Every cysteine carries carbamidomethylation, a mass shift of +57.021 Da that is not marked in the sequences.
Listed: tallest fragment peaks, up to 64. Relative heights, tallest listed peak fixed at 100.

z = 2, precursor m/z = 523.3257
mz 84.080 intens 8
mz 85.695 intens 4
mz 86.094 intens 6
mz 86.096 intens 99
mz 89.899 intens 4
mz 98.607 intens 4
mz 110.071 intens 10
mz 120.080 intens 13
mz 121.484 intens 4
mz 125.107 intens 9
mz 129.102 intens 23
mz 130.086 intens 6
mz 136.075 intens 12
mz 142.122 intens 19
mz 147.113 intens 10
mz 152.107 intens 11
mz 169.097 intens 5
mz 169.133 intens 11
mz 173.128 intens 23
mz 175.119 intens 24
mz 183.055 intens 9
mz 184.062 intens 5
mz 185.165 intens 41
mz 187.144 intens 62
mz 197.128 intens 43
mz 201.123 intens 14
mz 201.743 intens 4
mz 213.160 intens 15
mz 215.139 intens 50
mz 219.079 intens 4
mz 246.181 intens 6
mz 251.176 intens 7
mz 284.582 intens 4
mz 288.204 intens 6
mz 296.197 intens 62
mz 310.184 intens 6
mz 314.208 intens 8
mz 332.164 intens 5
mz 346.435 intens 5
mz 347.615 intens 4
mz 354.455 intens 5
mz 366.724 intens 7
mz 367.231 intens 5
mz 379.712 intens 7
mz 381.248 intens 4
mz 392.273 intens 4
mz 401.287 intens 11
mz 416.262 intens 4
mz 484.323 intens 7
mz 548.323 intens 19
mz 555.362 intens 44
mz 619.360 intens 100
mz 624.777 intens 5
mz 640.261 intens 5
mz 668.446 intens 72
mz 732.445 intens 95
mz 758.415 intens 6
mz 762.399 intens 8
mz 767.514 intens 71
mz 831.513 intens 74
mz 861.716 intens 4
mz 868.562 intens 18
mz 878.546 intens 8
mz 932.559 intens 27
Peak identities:
86.096,imm(L/I)
173.128,TV-CO internal
175.119,y1
185.165,VI-CO internal
187.144,a2
197.128,b2-H2O
201.123,TV internal
213.160,VI internal
215.139,b2
219.079,AM[Oxidation] internal
288.204,y2
296.197,b3-H2O
310.184,y5++
314.208,b3
332.164,IAM[Oxidation] internal
366.724,y6++
401.287,y3
416.262,y7++
484.323,y4-CH4SO
548.323,y4
555.362,y5-CH4SO
619.360,y5
668.446,y6-CH4SO
732.445,y6
767.514,y7-CH4SO
831.513,y7
868.562,y8-CH4SO
932.559,y8
Hits:
1. LTVIAM[Oxidation]IIR	0.99
Calculated mass: 1044.6365 Da
Explained intensity: 79%

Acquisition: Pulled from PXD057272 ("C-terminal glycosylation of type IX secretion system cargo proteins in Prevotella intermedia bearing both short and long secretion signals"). The sample comes from Prevotella intermedia ATCC 25611 = DSM 20706. Sample conditions: strain: ATCC 25611; medium: brain-heart infusion and tryptic soy broth with hemin, vitamin K and cysteine; time: 24 h growth. Enzymatic digestion was performed using trypsin. The instrument in this experiment was Orbitrap Fusion Lumos.